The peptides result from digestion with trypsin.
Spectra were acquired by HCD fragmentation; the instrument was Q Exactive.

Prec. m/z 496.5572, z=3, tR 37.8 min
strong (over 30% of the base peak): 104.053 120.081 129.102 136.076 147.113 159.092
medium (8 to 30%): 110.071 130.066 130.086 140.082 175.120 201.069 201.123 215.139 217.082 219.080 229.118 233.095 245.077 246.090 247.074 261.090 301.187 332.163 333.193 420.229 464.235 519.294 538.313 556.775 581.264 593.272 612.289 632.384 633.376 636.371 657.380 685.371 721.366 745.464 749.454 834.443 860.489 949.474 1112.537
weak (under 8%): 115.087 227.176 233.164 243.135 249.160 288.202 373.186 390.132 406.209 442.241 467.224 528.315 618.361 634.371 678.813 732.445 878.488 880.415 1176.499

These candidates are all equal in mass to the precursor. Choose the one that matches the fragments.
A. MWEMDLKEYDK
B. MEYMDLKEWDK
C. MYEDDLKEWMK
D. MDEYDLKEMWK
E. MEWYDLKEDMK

D. The counts of b and y ions that match are 2 for A, 3 for B, 7 for C, 11 for D and 3 for E.

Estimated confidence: 0.99
Interpreted peaks: 147.11 y1; 333.19 y2; 464.24 y3; 593.27 y4; 721.37 y5; 834.44 y6; 949.47 y7; 1112.54 y8; 556.78 y8^2; 678.81 y10^2; 247.07 b2; 129.10 y1-18; 130.09 y1-17; 612.29 y9-18^2; 219.08 a2; 104.05 immonium M; 136.08 immonium Y; 159.09 immonium W